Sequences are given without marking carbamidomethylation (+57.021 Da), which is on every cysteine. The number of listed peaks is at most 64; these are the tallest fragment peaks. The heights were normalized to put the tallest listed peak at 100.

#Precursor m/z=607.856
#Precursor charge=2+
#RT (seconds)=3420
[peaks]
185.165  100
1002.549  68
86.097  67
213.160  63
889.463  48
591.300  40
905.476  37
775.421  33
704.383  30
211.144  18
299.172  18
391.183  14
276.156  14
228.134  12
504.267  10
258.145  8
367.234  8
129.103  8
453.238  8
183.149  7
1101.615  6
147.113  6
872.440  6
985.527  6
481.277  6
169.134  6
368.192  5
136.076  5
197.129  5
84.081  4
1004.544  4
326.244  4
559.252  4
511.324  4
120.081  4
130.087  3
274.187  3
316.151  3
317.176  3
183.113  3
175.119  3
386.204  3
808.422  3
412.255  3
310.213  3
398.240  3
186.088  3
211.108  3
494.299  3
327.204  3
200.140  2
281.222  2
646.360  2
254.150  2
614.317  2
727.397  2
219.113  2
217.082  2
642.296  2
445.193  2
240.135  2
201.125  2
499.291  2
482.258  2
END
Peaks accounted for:
* 147.113 = y1
* 276.156 = y2
* 391.183 = y3
* 504.267 = y4
* 591.300 = y5
* 704.383 = y6
* 775.421 = y7
* 889.463 = y8
* 1002.549 = y9
* 1101.615 = y10
* 213.160 = b2
* 326.244 = b3
* 511.324 = b5
* 129.103 = y1-H2O
* 130.087 = y1-NH3
* 258.145 = y2-H2O
* 872.440 = y8-NH3
* 985.527 = y9-NH3
* 494.299 = b5-NH3
* 185.165 = a2
* 183.113 = internal LS-H2O
* 186.088 = internal NA
* 200.140 = internal LN-CO
* 201.125 = internal LS
* 228.134 = internal LN
* 299.172 = internal LNA
* 316.151 = internal SID
* 327.204 = internal VLN
* 386.204 = internal NALS
* 398.240 = internal VLNA
* 412.255 = internal LNAL
* 445.193 = internal SIDE
* 84.081 = immonium K-NH3
* 86.097 = immonium L/I
Suggested sequence: LVLNALSIDEK, probability 99%
PTMs: none
Elemental formula: C54H95N13O18
Theoretical neutral mass: 1213.6918 Da
Cleavages seen: 10 of 10
Taxon: Sordaria macrospora

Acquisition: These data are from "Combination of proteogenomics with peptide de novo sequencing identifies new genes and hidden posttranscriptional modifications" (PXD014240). The sample material stems from Sordaria macrospora. Experimental condition: strain: R19027 (wild type); genotype: wild type; genome: PRJNA391581; material: mycelium; time: 7 days; medium: BMM liquid medium; method: trypsin digestion, pH 8. Proteolysis: trypsin.